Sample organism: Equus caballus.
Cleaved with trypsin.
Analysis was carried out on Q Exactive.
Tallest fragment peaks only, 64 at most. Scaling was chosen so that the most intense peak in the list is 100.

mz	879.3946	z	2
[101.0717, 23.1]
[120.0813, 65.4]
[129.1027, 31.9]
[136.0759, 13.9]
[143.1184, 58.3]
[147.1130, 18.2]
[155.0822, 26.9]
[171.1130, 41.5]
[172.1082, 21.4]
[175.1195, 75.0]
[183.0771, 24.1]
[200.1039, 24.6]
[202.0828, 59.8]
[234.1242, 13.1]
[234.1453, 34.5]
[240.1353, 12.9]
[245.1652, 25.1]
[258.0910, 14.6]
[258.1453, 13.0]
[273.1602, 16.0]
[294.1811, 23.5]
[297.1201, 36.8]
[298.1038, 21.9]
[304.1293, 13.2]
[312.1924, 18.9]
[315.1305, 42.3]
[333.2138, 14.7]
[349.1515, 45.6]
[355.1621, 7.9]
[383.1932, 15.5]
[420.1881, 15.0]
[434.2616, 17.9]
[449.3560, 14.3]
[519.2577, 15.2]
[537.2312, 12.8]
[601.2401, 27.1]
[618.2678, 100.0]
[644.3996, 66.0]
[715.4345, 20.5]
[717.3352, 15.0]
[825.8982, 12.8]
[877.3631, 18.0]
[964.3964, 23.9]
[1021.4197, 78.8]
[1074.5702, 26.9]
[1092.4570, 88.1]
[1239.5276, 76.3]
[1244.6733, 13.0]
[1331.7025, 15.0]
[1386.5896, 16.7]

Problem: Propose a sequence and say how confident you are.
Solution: AVSNFFAGSC[Carbamidomethyl]VPC[Carbamidomethyl]ADR, 0.99

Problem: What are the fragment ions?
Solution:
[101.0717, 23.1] [n/a]
[120.0813, 65.4] [imm F]
[129.1027, 31.9] [n/a]
[136.0759, 13.9] [n/a]
[143.1184, 58.3] [a2]
[147.1130, 18.2] [n/a]
[155.0822, 26.9] [n/a]
[171.1130, 41.5] [b2]
[172.1082, 21.4] [n/a]
[175.1195, 75.0] [y1]
[183.0771, 24.1] [n/a]
[200.1039, 24.6] [n/a]
[202.0828, 59.8] [SN internal]
[234.1242, 13.1] [n/a]
[234.1453, 34.5] [n/a]
[240.1353, 12.9] [b3-H2O]
[245.1652, 25.1] [n/a]
[258.0910, 14.6] [PC[Carbamidomethyl] internal]
[258.1453, 13.0] [b3]
[273.1602, 16.0] [n/a]
[294.1811, 23.5] [n/a]
[297.1201, 36.8] [n/a]
[298.1038, 21.9] [n/a]
[304.1293, 13.2] [n/a]
[312.1924, 18.9] [n/a]
[315.1305, 42.3] [n/a]
[333.2138, 14.7] [n/a]
[349.1515, 45.6] [SNF internal]
[355.1621, 7.9] [b4-NH3]
[383.1932, 15.5] [n/a]
[420.1881, 15.0] [n/a]
[434.2616, 17.9] [n/a]
[449.3560, 14.3] [n/a]
[519.2577, 15.2] [b5]
[537.2312, 12.8] [n/a]
[601.2401, 27.1] [y5-NH3]
[618.2678, 100.0] [y5]
[644.3996, 66.0] [n/a]
[715.4345, 20.5] [n/a]
[717.3352, 15.0] [y6]
[825.8982, 12.8] [n/a]
[877.3631, 18.0] [y7]
[964.3964, 23.9] [y8]
[1021.4197, 78.8] [y9]
[1074.5702, 26.9] [n/a]
[1092.4570, 88.1] [y10]
[1239.5276, 76.3] [y11]
[1244.6733, 13.0] [n/a]
[1331.7025, 15.0] [n/a]
[1386.5896, 16.7] [y12]
Likely co-fragmented peptide: QADLSGITEEAPLTVSK (2+, m/z 879.96): y1 147.11, b2 200.10, y2 234.15, b3 315.13, y3 333.21, y4 434.26, y6 644.40, y7 715.43, y10 1074.57, y12 1244.67, y13 1331.70